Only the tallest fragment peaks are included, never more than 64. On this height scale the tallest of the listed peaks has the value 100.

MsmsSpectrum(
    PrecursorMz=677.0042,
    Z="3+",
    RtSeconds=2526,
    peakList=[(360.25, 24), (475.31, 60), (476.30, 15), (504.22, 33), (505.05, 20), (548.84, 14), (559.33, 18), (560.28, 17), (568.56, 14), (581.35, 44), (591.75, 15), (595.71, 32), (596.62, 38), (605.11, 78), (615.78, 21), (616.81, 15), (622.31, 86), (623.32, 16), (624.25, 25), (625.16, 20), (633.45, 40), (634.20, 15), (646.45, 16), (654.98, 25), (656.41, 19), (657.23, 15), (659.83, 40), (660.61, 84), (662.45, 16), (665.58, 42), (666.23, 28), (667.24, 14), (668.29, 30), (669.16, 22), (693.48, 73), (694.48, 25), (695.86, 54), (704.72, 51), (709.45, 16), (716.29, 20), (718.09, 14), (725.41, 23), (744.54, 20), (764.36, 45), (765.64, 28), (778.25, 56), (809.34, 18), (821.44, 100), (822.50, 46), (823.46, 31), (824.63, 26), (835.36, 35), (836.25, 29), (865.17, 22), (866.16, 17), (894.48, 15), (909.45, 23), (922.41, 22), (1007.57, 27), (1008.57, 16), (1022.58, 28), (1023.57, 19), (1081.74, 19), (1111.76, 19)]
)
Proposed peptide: KAGPAGLNGGAQWGAAFDGQR [confident]
PTMs: none
Molecular formula: C88H133N29O27
Calculated monoisotopic mass: 2027.9926 Da
Precursor error: -0.9 ppm
Share of listed intensity explained: 46%
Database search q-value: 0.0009
Protein: PQQ enzyme repeat domain containing protein (ACA1_088220, L8GUL7)
Position in protein: 393-413
Neutral mass: 2027.991 Da
Residues whose order the peaks leave open: K1-L7, G9-A11, G19-R21
Ion assignments: 360.25 [y3]; 475.31 [y4]; 622.31 [y5]; 693.48 [y6]; 764.36 [y7]; 821.44 [y8]; 1007.57 [y9]; 568.56 [y10(2+)]; 718.09 [y14(2+)]; 709.45 [b8]; 894.48 [b11]; 1022.58 [b12]; 605.11 [b13(2+)]; 633.45 [b14(2+)]; 704.72 [b16(2+)]; 778.25 [b17(2+)]; 835.36 [b18(2+)]; 476.30 [y4 isotope]; 623.32 [y5 isotope]; 694.48 [y6 isotope]; 822.50 [y8 isotope]; 1008.57 [y9 isotope]; 1023.57 [b12 isotope]

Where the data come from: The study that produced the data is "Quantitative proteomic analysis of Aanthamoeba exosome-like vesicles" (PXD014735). Origin (species): Acanthamoeba castellanii. EVs isolated from cell-free PYG culture medium by centrifugation and exosome isolation reagent; 10 µg protein reduced, alkylated, trypsin digested in solution, desalted; nanoLC-LTQ-Orbitrap, CID, label-free. Recorded for this sample: strain: ATCC 30010; material: extracellular vesicles from culture supernatant; medium: PYG medium (proteose peptone yeast extract glucose); extract: exosome-like vesicle protein, trypsin digest, desalted. Digested with trypsin. Acquisition details: instrument LTQ Orbitrap, fragmentation CID. Fragment tolerance: 0.5 m/z.